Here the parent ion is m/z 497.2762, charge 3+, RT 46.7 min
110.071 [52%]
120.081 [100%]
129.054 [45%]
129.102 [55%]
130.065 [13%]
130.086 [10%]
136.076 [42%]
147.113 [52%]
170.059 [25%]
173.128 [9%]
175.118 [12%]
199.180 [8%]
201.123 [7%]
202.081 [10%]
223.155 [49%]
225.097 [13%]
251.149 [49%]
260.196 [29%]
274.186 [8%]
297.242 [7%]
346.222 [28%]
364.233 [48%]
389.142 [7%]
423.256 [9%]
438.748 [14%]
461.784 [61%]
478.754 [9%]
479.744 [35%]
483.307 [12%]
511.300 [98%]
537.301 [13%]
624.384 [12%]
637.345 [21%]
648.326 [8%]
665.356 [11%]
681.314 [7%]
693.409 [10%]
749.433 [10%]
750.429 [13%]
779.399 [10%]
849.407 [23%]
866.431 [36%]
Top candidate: HIIFLSNQNYLK
Match confidence: very high, 99%
Molecular formula: C70H108N18O18; Precursor mass error: -1.4 ppm; Intensity explained: 72%; Cleavages seen: 10 of 11; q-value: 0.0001; Protein: Nucleolar complex protein 14 (NOP14, Q99207); Residues: 432-443; Species: Saccharomyces cerevisiae; Order taken from the database: H1-I2
Peak annotations: 110.07: H immonium; 120.08: F immonium; 129.10: y1-H2O; 130.09: y1-NH3; 136.08: Y immonium; 147.11: y1; 173.13: internal LS-CO; 201.12: internal LS; 202.08: internal SN; 223.16: a2; 251.15: b2; 260.20: y2; 346.22: b3-H2O; 364.23: b3; 423.26: y3; 483.31: a4; 511.30: b4; 537.30: y4; 624.38: b5; 648.33: y5-NH3; 665.36: y5; 693.41: b6-H2O; 779.40: y6; 849.41: y7-NH3; 866.43: y7

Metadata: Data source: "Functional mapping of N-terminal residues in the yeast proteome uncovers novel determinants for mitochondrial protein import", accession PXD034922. The sample analysed here came from Saccharomyces cerevisiae. Sample details: strain: BY4741; material: cells; genotype: NAT3-protein A tagged; treatment: bait Nat3p (NatB); extract: IgG affinity purification of translating ribosomes (sel-TRAP). Proteins were digested with trypsin. Instrument and fragmentation method: Q Exactive, HCD.